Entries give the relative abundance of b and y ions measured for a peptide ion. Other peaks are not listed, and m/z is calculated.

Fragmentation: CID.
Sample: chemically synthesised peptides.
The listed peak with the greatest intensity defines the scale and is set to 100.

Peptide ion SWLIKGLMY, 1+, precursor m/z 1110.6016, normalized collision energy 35
313.12 1 y2
387.20 33 b3
426.21 2 y3
483.23 1 y4
500.29 19 b4
611.32 34 y5
628.38 5 b5
685.40 21 b6
724.41 16 y6
798.49 75 b7
837.49 8 y7
929.53 100 b8
1023.57 1 y8

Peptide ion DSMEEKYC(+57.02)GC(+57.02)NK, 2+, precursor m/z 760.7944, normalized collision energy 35
261.16 9 y2
334.11 3 b3
401.15 1 y6^2
421.19 4 y3
442.18 1 b7^2
463.15 7 b4
465.20 2 y7^2
478.21 20 y4
522.19 1 b8^2
529.72 10 y8^2
550.70 1 b9^2
592.19 12 b5
594.24 9 y9^2
630.72 1 b10^2
638.24 41 y5
659.76 25 y10^2
687.74 1 b11^2
703.28 100 y11^2
720.29 5 b6
801.30 74 y6
883.35 18 b7
929.40 41 y7
1043.38 12 b8
1058.44 38 y8
1100.40 3 b9
1187.48 13 y9
1260.43 5 b10
1318.52 2 y10
1374.48 6 b11

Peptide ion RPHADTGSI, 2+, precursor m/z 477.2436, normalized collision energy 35
219.13 6 y2
231.63 1 b4^2
254.16 100 b2
276.16 2 y3
289.15 1 b5^2
339.67 4 b6^2
350.67 1 y7^2
368.18 8 b7^2
377.20 4 y4
391.22 6 b3
399.19 3 y8^2
411.70 55 b8^2
462.26 6 b4
492.23 1 y5
563.27 5 y6
577.28 9 b5
678.33 6 b6
700.33 84 y7
735.35 10 b7
797.38 1 y8
822.39 10 b8

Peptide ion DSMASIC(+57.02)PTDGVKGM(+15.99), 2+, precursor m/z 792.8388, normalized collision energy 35
223.07 1 y2
334.11 4 b3
351.17 26 y3
362.17 1 y7^2
405.14 11 b4
410.70 3 y8^2
450.24 2 y4
492.18 6 b5
507.26 13 y5
547.25 4 y10^2
605.26 11 b6
622.29 24 y6
626.29 18 y12^2
691.81 14 y13^2
710.32 20 b14^2
723.33 11 y7
735.33 75 y14^2
765.29 38 b7
820.39 69 y8
862.34 5 b8
963.39 24 b9
980.42 100 y9
1078.42 8 b10
1093.50 15 y10
1135.44 2 b11
1180.53 20 y11
1234.51 23 b12
1251.57 5 y12
1362.60 8 b13
1419.62 4 b14

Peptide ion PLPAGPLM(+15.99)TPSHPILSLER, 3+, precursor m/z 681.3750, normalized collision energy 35
209.13 1 y3^2
211.14 3 b2
304.16 1 y2
308.20 1 b3
309.18 1 y5^2
379.23 2 b4
414.25 3 y7^2
417.25 1 y3
436.26 3 b5
482.78 1 y8^2
504.28 1 y4
526.30 1 y9^2
533.31 1 b6
574.82 1 y10^2
608.31 2 b12^2
617.36 2 y5
625.35 2 y11^2
646.39 1 b7
656.84 1 b13^2
730.45 1 y6
755.41 1 y13^2
769.92 1 b15^2
793.43 1 b8
803.93 15 y14^2
813.44 1 b16^2
827.50 4 y7
832.45 20 y15^2
867.96 6 y16^2
869.98 1 b17^2
894.48 1 b9
916.49 100 y17^2
934.50 1 b18^2
964.56 1 y8
973.03 1 y18^2
991.53 1 b10
1051.59 1 y9
1078.56 1 b11
1148.64 1 y10
1215.62 1 b12
1249.69 1 y11

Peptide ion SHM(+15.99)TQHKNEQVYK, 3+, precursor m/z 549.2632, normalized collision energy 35
225.10 38 b2
310.18 10 y2
369.65 3 b6^2
372.13 6 b3
409.24 1 y3
433.70 19 b7^2
454.75 15 y7^2
490.72 9 b8^2
523.27 18 y8^2
537.30 36 y4
587.30 7 y9^2
601.24 6 b5
619.27 7 b10^2
637.83 13 y10^2
666.35 3 y5
668.81 21 b11^2
711.35 100 y11^2
738.30 14 b6
750.34 33 b12^2
780.39 31 y6
908.48 6 y7
980.44 1 b8
1045.54 1 y8

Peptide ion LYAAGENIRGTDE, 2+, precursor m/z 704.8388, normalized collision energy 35
263.09 13 y2
277.15 36 b2
348.19 36 b3
364.14 1 y3
419.23 15 b4
421.16 11 y4
467.22 1 y8^2
476.25 7 b5
494.76 2 b9^2
495.73 3 y9^2
523.27 1 b10^2
531.25 3 y10^2
566.77 56 y11^2
573.80 9 b11^2
577.26 52 y5
605.29 15 b6
631.31 59 b12^2
648.30 12 y12^2
690.34 16 y6
719.34 4 b7
804.38 41 y7
832.42 22 b8
933.43 19 y8
988.52 40 b9
990.45 100 y9
1045.54 3 b10
1061.49 71 y10
1132.52 89 y11
1146.59 23 b11
1261.62 2 b12
1295.59 2 y12

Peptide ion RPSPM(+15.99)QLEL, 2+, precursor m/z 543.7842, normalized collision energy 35
254.16 6 b2
261.14 3 y2
293.14 1 b5^2
341.19 2 b3
357.17 2 b6^2
374.23 1 y3
413.72 15 b7^2
438.25 1 b4
478.24 100 b8^2
502.29 1 y4
585.28 2 b5
649.32 1 y5
713.34 6 b6
746.38 2 y6
826.42 19 b7
833.41 4 y7
930.46 1 y8
955.47 8 b8

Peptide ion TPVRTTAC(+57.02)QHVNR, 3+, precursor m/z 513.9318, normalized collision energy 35
175.12 3 y1
199.11 1 b2
263.15 8 y4^2
278.17 1 b5^2
289.16 11 y2
298.18 1 b3
327.18 2 y5^2
364.21 3 b7^2
388.23 24 y3
407.19 8 y6^2
442.71 3 y7^2
444.22 4 b8^2
454.28 4 b4
493.24 19 y8^2
508.25 100 b9^2
525.29 26 y4
543.76 2 y9^2
555.32 3 b5
576.78 20 b10^2
621.81 6 y10^2
626.32 11 b11^2
653.35 11 y5
656.37 3 b6
671.34 18 y11^2
683.34 10 b12^2
719.87 12 y12^2
727.41 10 b7
813.38 4 y6
884.42 1 y7
887.44 4 b8
985.46 1 y8
1015.50 7 b9
1152.56 1 b10

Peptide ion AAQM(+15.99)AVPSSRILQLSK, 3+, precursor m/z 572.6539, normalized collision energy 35
234.14 1 y2
238.15 1 y4^2
271.14 4 b3
347.23 1 y3
418.18 6 b4
429.28 8 y7^2
475.29 1 y4
489.21 7 b5
508.25 1 b10^2
516.31 5 y9^2
564.80 100 b11^2
564.84 100 y10^2
588.28 10 b6
588.37 10 y5
614.37 35 y11^2
621.34 3 b12^2
649.89 50 y12^2
685.33 1 b7
685.37 1 b13^2
723.41 73 y13^2
741.91 1 b14^2
772.37 1 b8
785.42 1 b15^2
787.44 29 y14^2
822.96 1 y15^2
857.56 1 y7
859.40 1 b9
944.59 1 y8
1015.50 1 b10
1031.62 1 y9
1128.58 1 b11
1128.67 1 y10